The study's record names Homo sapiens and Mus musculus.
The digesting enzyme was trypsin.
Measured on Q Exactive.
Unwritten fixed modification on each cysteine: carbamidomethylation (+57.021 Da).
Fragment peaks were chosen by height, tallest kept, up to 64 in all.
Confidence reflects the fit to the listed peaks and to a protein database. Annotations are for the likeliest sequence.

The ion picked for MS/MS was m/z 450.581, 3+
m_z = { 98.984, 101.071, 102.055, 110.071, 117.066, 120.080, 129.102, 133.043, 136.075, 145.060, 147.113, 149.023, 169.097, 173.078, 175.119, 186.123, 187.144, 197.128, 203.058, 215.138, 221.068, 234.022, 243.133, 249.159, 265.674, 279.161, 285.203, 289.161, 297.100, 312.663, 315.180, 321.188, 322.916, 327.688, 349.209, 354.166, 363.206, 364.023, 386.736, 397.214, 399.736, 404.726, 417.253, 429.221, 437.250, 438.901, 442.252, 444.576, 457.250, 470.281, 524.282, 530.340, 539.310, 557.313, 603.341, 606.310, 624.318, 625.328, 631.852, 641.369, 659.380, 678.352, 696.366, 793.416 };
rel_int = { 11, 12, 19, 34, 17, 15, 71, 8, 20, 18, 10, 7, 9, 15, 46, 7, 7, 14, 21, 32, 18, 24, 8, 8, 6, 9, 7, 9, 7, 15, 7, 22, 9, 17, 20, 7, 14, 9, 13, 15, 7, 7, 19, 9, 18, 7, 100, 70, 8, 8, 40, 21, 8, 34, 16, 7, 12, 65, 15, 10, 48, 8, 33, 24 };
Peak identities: 444.576 = p-H2O 3+; 625.328 = y5; 175.119 = y1; 524.282 = y4; 557.313 = b5; 696.366 = y6; 793.416 = y7; 136.075 = Imm-Y; 145.060 = b2; 437.250 = y3; 327.688 = b6 2+; 117.066 = a2; 603.341 = y10 2+; 397.214 = y7 2+; 631.852 = y11 2+; 363.206 = b7 2+; 101.071 = Imm-Q; 429.221 = b4; 279.161 = b5 2+; 169.097 = internal PA; 678.352 = y6-H2O; 539.310 = y9 2+; 470.281 = internal GQRK; 457.250 = b9 2+; 285.203 = internal RK; 404.726 = b8-H2O 2+
Ranked matches: {"SGQRKPATSYVR": 0.99}
Formula: C57H96N20O18
Calculated monoisotopic mass: 1348.7211 Da
Share of listed intensity explained: 44%
Cleavages seen: 10 of 11
Measured neutral mass: 1348.721 Da
Order not shown by the fragments: Y10-V11